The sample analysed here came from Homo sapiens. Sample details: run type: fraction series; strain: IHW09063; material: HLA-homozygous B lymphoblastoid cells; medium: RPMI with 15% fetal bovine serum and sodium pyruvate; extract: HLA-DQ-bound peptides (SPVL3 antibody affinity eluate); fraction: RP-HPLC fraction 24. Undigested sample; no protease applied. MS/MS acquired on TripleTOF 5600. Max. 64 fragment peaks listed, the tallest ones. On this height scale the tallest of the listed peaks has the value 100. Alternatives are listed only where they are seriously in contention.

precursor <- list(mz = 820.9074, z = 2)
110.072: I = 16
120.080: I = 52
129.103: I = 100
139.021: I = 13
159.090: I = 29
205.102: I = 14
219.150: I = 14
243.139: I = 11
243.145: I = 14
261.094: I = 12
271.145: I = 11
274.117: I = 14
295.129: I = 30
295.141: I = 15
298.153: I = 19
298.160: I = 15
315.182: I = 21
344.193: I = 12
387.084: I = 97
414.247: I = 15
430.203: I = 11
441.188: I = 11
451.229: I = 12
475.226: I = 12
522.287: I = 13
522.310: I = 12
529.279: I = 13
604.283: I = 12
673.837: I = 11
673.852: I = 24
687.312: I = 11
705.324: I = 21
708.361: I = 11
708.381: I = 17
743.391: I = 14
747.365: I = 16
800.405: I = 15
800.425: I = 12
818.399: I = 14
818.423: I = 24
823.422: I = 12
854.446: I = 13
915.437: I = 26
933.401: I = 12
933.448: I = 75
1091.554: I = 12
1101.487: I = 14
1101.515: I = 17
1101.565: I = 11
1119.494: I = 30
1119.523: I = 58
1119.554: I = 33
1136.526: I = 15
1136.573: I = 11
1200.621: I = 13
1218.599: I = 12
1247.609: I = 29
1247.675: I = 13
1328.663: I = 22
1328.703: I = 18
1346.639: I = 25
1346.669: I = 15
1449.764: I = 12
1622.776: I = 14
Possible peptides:
1. KNTMETIDWKVFE, 99%
PTMs: none
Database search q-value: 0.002
Neutral mass: 1639.800 Da
Residues whose order the peaks leave open: K1-N2
Peak identities:
295.13 → y2
522.29 → y4
708.38 → y5
823.42 → y6
243.15 → b2
344.19 → b3
475.23 → b4
604.28 → b5
705.32 → b6
818.40 → b7
933.45 → b8
1119.52 → b9
1247.61 → b10
1346.67 → b11
673.84 → b11++
747.37 → b12++
687.31 → b6-H2O
800.41 → b7-H2O
915.44 → b8-H2O
1101.52 → b9-H2O
1328.66 → b11-H2O
261.09 → internal-ME
315.18 → internal-WK
414.25 → internal-WKV
430.20 → internal-DWK
529.28 → internal-DWKV
120.08 → immonium F
159.09 → immonium W